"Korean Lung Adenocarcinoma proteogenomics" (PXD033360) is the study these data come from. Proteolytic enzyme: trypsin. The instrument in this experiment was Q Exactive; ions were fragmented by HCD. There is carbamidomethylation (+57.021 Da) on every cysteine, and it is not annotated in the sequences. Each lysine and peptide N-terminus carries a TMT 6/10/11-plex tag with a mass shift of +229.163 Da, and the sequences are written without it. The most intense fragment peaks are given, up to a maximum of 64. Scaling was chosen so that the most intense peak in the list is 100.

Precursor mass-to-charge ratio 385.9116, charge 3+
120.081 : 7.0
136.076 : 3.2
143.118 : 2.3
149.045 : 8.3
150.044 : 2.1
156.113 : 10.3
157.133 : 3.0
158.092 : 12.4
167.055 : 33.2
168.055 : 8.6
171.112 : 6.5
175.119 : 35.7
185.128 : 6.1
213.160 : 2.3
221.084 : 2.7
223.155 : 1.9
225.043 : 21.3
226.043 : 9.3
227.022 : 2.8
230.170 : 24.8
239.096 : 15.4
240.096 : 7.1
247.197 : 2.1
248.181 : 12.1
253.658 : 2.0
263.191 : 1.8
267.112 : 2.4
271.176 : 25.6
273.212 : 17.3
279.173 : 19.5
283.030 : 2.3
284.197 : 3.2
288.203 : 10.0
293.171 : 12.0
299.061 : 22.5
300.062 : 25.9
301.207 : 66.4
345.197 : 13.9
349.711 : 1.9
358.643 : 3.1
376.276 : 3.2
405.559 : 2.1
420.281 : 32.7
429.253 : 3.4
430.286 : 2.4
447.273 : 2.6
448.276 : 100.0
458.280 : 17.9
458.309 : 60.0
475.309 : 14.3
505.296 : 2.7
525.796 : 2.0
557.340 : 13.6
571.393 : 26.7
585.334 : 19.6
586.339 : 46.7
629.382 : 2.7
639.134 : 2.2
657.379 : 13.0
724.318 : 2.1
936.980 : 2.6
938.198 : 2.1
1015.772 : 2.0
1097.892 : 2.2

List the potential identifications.
AFHLAVLR (prob. 98%)

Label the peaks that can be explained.
b_2 448.276, b_1 301.207, y_4 458.309, y_1 175.119, a_2 420.281, y_5 571.393, y_2-NH3 271.176, whole tag 230.170, b_3 585.334, a_1 273.212, a_3 557.340, y_1-NH3 158.092, b_3++ 293.171, y_2 288.203, immonium F 120.081, internal AV 171.112, internal LA 185.128, internal LAV 284.197, internal LA-CO 157.133, internal AV-CO 143.118, internal VL 213.160, b_4++ 349.711

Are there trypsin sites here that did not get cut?
None.

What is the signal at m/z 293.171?
m/z 293.171 is b_3++: the first 3 residues (AFH), charge 2+.